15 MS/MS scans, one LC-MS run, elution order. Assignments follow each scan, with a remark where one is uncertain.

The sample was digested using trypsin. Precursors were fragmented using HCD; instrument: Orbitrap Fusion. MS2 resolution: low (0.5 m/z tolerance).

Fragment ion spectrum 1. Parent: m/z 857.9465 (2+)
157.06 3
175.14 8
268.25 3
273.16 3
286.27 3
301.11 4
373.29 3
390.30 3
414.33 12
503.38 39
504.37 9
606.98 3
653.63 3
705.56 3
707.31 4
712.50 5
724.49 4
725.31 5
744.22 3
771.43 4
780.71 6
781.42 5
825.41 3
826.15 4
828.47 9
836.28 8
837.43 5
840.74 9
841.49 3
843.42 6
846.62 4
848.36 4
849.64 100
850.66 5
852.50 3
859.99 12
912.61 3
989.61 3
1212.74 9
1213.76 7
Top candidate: RKEPNTANSVDISQR [high]
Mods: none; Stretches of unproven order: R1-E3, P4-T6, A7-D11, S13-Q14
Fragment ions:
157.06 y1-H2O
175.14 y1
268.25 b2-NH3
286.27 y2-NH3
373.29 y3-NH3
390.30 y3
414.33 b3
503.38 y4
504.37 y4 isotope
989.61 y9
1212.74 b11
1213.76 b11 isotope

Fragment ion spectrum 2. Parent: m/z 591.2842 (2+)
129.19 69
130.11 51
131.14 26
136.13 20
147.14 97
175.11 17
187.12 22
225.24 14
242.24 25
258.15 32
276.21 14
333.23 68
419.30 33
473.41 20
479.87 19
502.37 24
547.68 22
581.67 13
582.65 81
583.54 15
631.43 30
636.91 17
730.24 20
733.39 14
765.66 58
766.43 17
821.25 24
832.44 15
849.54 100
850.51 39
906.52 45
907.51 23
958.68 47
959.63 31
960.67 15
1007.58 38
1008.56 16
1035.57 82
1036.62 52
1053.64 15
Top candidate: RFVVECDGEK [high]
Fragment ions:
129.19 a1
147.14 y1
276.21 y2 or a2
333.23 y3
502.37 b4
582.65 precursor-H2O^2
631.43 b5
832.44 b7-NH3
849.54 b7
850.51 b7 isotope
906.52 b8
907.51 b8 isotope
1035.57 b9
1036.62 b9 isotope

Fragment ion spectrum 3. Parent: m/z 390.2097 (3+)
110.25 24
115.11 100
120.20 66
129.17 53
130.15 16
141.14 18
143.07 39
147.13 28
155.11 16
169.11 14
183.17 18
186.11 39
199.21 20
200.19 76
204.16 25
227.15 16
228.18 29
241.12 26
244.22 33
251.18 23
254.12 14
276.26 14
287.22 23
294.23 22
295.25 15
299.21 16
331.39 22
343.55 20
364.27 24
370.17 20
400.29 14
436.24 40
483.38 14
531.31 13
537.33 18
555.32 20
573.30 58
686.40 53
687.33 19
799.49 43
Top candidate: AANIILHCEGK [high]
Fragment ions:
110.25 imm. H
115.11 a2
129.17 y1-H2O
143.07 b2
147.13 y1
186.11 y2-H2O
204.16 y2
287.22 y5^2
370.17 b4
400.29 y7^2
436.24 y4
483.38 b5 or b9^2
555.32 y5-H2O
573.30 y5
686.40 y6
687.33 y6 isotope
799.49 y7

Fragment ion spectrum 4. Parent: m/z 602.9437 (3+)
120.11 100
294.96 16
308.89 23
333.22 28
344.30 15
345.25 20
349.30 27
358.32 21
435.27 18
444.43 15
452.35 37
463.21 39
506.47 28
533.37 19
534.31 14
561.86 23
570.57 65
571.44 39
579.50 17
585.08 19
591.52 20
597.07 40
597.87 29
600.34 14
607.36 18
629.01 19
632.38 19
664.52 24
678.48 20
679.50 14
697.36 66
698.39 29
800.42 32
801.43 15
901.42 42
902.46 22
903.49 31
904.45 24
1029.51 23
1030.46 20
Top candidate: QGFFAVQQTCPHCQGR [high]
Fragment ions:
120.11 imm. F
333.22 b3
349.30 y6^2
463.21 y4
506.47 y9-H2O^2
533.37 b5-H2O
579.50 y10^2
597.07 precursor-H2O^3
600.34 y5
629.01 y11^2
632.38 b6-H2O
664.52 y12^2
697.36 y6
698.39 y6 isotope
800.42 y7
801.43 y7 isotope
901.42 y8
902.46 y8 isotope
1029.51 y9

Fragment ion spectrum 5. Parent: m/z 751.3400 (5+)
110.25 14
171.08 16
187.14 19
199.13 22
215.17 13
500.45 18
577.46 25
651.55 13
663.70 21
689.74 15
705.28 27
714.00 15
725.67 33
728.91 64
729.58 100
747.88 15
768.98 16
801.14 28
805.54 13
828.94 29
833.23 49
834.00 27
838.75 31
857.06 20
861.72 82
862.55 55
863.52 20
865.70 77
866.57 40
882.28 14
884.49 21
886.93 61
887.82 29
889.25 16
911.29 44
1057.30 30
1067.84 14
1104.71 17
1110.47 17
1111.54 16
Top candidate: IPTLEECDVCHGSGAKPGTQPQTCPTCHGSGQVQMR [high]
Fragment ions:
110.25 imm. H
500.45 y9^2
705.28 y20^3
805.54 y7
838.75 y25^3
865.70 y16^2
1057.30 y20^2
1110.47 y32^3

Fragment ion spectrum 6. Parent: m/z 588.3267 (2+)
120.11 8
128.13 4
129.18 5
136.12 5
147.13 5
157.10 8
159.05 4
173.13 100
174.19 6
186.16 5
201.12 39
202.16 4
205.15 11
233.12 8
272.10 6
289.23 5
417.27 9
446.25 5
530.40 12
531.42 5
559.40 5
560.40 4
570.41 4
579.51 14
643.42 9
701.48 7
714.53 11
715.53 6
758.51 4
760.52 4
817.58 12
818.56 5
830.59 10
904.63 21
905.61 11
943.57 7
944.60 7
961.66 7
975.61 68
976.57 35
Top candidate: TVASCALLQAAK [high]
Fragment ions:
129.18 y1-H2O
147.13 y1
173.13 a2
201.12 b2
289.23 y3
417.27 y4
530.40 y5
531.42 y5 isotope
579.51 precursor-H2O^2
643.42 y6
714.53 y7
715.53 y7 isotope
817.58 y8
818.56 y8 isotope
904.63 y9
905.61 y9 isotope
975.61 y10
976.57 y10 isotope

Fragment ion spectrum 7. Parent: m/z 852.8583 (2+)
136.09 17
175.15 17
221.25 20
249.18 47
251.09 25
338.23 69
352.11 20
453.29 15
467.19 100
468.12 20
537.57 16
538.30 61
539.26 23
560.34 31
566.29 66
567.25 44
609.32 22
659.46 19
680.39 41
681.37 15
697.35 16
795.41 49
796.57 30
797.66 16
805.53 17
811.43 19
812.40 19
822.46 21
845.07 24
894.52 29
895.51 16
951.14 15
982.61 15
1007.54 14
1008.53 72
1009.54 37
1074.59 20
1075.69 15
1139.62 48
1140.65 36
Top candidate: [-17.0265]-QHCDVMNVDAGVDYR [high]
Fragment ions:
136.09 imm. Y
175.15 y1
221.25 a2
249.18 b2
338.23 y2
352.11 b3
453.29 y3
467.19 b4
468.12 b4 isotope
538.30 a5
566.29 b5
609.32 y5
680.39 y6
681.37 y6 isotope
697.35 b6
795.41 y7
796.57 y7 isotope
811.43 b7
894.52 y8
895.51 y8 isotope
1008.53 y9
1009.54 y9 isotope
1139.62 y10
1140.65 y10 isotope

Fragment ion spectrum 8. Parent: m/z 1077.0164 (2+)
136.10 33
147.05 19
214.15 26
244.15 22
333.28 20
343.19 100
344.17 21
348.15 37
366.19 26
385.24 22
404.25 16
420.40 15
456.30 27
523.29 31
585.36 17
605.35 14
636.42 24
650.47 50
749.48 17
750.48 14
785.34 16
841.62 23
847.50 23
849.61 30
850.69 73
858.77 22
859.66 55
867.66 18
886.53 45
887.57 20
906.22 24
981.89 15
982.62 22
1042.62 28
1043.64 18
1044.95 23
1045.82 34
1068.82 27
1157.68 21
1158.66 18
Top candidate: VNEIETYM[+15.9949]DGVHLICTTAK [high]
Fragment ions:
136.10 imm. Y
147.05 y1
214.15 b2
343.19 b3
420.40 y4
456.30 b4
523.29 y5
585.36 b5
636.42 y6
749.48 y7
849.61 y15^2
867.66 b15^2
886.53 y8
887.57 y8 isotope
906.22 y16^2
1042.62 y10
1043.64 y10 isotope
1157.68 y11
1158.66 y11 isotope

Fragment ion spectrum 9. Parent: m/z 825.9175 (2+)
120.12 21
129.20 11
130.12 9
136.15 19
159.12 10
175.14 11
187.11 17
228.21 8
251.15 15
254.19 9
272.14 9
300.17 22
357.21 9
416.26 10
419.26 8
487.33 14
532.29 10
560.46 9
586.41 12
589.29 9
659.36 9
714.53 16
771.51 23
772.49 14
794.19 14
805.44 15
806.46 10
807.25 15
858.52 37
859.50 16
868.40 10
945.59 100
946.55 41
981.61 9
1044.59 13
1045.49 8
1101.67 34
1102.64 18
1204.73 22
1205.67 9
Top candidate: EGIFCGVSSGGAVAGALR [high]
Fragment ions:
120.12 imm. F
159.12 a2
175.14 y1
187.11 b2
272.14 a3
300.17 b3
416.26 y4
419.26 a4
487.33 y5
532.29 b5-H2O
586.41 y6
589.29 b6-H2O
714.53 y8
771.51 y9
772.49 y9 isotope
858.52 y10
859.50 y10 isotope
945.59 y11
946.55 y11 isotope
1044.59 y12
1045.49 y12 isotope
1101.67 y13
1102.64 y13 isotope
1204.73 y14
1205.67 y14 isotope

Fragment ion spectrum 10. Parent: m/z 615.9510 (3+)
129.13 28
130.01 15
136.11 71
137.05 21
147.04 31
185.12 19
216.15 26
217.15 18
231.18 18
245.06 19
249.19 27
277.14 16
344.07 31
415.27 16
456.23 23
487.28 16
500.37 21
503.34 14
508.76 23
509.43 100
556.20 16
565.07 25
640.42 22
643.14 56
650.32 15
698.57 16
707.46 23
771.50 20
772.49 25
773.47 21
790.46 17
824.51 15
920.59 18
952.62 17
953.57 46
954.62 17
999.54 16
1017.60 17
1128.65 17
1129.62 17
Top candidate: EECAEGVEDIMHTLAAK [high]
Fragment ions:
129.13 y1-H2O
147.04 y1
231.18 a2
344.07 b3-H2O
415.27 b8-H2O^2 or b4-H2O
500.37 y9^2
503.34 y5
565.07 y10^2
640.42 y6
643.14 y12^2
698.57 y13-H2O^2
707.46 y13^2
771.50 y7
999.54 y9
1128.65 y10

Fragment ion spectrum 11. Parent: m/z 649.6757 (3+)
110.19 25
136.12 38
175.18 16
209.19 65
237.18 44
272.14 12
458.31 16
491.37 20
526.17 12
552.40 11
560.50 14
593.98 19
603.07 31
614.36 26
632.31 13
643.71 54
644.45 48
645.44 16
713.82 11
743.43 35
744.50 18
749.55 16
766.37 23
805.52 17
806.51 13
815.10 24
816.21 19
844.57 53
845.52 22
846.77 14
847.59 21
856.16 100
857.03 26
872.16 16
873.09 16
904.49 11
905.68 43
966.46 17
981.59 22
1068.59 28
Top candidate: HVGELDDISHTVWGIIR [very high]
Mods: none; Stretches of unproven order: G3-D7, G14-I16
Fragment ions:
175.18 y1
209.19 a2
237.18 b2
458.31 y4
491.37 y8^2
552.40 b10^2
593.98 b11-H2O^2
603.07 b11^2
643.71 precursor-H2O^3
644.45 y5
645.44 y5 isotope
743.43 y6
744.50 y6 isotope
766.37 b7
844.57 y7
845.52 y7 isotope
856.16 y15^2
905.68 y16^2
966.46 b9
981.59 y8
1068.59 y9

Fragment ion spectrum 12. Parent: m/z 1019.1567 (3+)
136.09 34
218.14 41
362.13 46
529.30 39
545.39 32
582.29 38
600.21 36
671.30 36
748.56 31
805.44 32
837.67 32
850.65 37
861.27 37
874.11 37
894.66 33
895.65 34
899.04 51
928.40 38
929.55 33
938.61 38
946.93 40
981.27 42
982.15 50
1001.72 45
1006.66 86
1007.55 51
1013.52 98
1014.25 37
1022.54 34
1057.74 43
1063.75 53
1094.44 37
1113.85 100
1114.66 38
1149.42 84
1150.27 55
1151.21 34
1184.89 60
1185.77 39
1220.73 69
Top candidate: NCGSLAAAAATLHQTQSALSHQFSDLEQR [high]
Fragment ions:
218.14 b2
362.13 b4
545.39 y4
861.27 y24^3
874.11 y15^2
894.66 y7
899.04 y25^3
946.93 y27^3
981.27 y28^3
1006.66 y17^2
1013.52 precursor-H2O^3
1022.54 y8
1113.85 y19^2
1149.42 y20^2
1184.89 y21^2

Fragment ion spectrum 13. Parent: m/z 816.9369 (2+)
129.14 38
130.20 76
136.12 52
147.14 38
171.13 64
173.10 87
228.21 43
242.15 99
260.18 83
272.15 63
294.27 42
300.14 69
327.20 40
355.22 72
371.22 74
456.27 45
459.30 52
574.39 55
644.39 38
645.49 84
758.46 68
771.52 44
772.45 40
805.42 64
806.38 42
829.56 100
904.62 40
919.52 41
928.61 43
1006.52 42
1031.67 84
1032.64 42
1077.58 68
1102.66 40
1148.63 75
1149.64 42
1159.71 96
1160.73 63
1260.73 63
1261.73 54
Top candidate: TASITGACVALADALQK [high]
Fragment ions:
129.14 y1-H2O
147.14 y1
173.10 b2
242.15 b3-H2O
260.18 b3
355.22 b4-H2O
456.27 b5-H2O
459.30 y4
574.39 y5
645.49 y6
758.46 y7
829.56 y8
928.61 y9
1031.67 y10
1032.64 y10 isotope
1102.66 y11
1159.71 y12
1160.73 y12 isotope
1260.73 y13
1261.73 y13 isotope

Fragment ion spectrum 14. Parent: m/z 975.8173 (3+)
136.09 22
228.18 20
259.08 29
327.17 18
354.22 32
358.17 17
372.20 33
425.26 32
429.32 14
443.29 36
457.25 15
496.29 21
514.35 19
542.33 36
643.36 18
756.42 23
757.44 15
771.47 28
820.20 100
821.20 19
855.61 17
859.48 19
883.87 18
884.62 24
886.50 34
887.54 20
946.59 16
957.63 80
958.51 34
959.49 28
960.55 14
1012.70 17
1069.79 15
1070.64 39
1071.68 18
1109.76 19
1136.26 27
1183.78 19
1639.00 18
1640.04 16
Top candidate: EELAVINDQFGAPTGAELLADCTAHAIR [high]
Fragment ions:
259.08 b2
354.22 b3-H2O
372.20 b3
425.26 b4-H2O
443.29 b4
496.29 y4
514.35 a5
542.33 b5
771.47 y7 or y15^2
820.20 y16^2
855.61 y17^2
883.87 y18^2 or y26-H2O^3
886.50 y8
887.54 y8 isotope
957.63 y9 or y19^2
1012.70 b9 or y20-H2O^2
1070.64 y10
1071.68 y10 isotope
1136.26 y22^2
1183.78 y11
1639.00 y16
1640.04 y16 isotope

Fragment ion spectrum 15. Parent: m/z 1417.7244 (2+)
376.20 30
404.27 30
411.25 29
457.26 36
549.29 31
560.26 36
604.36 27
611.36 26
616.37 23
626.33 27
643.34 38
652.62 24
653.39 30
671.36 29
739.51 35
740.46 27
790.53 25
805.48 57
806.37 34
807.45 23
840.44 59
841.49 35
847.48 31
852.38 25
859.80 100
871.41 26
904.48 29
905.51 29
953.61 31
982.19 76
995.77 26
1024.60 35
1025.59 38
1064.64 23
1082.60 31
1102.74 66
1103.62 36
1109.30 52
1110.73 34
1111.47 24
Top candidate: DVLETLGTDKQPSDVLVALGYASWEK [low]
Fragment ions:
457.26 b4
549.29 y4
653.39 b6-H2O
671.36 b6
840.44 y7
841.49 y7 isotope
953.61 y8
1024.60 y9
1082.60 y20^2